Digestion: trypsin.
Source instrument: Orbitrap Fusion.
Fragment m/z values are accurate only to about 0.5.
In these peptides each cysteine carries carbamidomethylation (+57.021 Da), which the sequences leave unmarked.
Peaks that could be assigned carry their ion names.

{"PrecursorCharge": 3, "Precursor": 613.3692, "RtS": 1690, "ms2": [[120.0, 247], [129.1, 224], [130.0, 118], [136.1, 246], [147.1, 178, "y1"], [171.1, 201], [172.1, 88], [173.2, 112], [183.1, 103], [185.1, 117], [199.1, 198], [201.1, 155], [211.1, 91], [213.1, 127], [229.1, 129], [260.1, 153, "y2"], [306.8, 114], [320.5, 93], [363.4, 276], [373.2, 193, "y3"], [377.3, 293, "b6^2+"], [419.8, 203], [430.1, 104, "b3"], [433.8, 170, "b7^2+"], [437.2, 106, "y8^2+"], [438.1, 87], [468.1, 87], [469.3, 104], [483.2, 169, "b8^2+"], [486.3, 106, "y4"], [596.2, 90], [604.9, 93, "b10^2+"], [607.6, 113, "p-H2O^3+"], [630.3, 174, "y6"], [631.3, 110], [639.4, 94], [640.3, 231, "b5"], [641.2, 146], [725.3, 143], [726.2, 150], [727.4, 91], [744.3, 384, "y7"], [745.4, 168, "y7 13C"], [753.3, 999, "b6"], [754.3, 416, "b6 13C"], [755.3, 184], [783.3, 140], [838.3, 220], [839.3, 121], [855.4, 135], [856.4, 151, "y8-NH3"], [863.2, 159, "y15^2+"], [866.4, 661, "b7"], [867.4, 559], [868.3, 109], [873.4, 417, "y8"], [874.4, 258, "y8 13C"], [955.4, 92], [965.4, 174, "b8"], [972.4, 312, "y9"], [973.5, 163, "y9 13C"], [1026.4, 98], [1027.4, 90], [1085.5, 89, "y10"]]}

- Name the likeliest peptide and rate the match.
  ICRPLLIVENGSLLLK (almost certain)

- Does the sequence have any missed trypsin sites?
  Missed cleavages: none.

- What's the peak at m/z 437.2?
  The peak at m/z 437.2 is assigned to y8^2+, which represents the last 8 residues (ENGSLLLK), charge 2+.

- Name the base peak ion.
  m/z 753.3 is due to b6, that is, the first 6 residues (ICRPLL), charge 1+.

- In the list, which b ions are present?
  b3, b5, b6, b7, b8 and b10.